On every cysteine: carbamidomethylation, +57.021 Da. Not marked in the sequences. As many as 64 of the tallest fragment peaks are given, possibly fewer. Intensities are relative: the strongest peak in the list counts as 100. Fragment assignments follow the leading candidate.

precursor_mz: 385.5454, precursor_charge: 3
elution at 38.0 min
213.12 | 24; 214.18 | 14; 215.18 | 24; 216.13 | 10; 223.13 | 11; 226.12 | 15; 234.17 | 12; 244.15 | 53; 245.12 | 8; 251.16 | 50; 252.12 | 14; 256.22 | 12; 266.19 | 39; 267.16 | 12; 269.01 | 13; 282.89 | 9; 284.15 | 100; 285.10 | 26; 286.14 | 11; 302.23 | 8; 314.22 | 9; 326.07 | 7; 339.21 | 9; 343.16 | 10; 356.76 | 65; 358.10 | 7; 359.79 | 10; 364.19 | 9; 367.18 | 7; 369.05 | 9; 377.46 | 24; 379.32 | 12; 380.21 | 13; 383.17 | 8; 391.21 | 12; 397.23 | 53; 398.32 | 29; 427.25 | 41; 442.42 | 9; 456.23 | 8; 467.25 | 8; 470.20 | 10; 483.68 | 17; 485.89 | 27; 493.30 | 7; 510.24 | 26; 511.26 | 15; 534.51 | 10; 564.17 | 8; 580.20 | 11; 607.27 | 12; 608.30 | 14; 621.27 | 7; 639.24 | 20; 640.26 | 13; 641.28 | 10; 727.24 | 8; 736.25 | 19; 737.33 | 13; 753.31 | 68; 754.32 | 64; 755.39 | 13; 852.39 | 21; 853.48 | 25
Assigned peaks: 226.12: y2-H2O, 244.15: y2, 326.07: b6++, 356.76: y9+++, 367.18: b4-H2O, 391.21: y3, 442.42: y7++, 456.23: b8++, 485.89: y8++, 534.51: y9++
Best match: SPSLEHLFPK, 99%
Molecular formula: C54H83N13O15; Calculated monoisotopic mass: 1153.6132 Da; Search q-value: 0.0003; Species: Bacillus subtilis; Neutral mass: 1153.614 Da; Residues the ladder does not order: L4-H6, P9-K10

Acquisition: The sample was taken from Bacillus subtilis subsp. subtilis NCIB 3610 = ATCC 6051 = DSM 10. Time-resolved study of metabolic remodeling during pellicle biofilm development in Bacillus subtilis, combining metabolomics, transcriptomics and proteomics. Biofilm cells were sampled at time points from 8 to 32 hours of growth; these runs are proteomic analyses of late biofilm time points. Proteins were digested with trypsin. For these spectra the fragmentation method was HCD. MS2 resolution: low (0.5 m/z tolerance).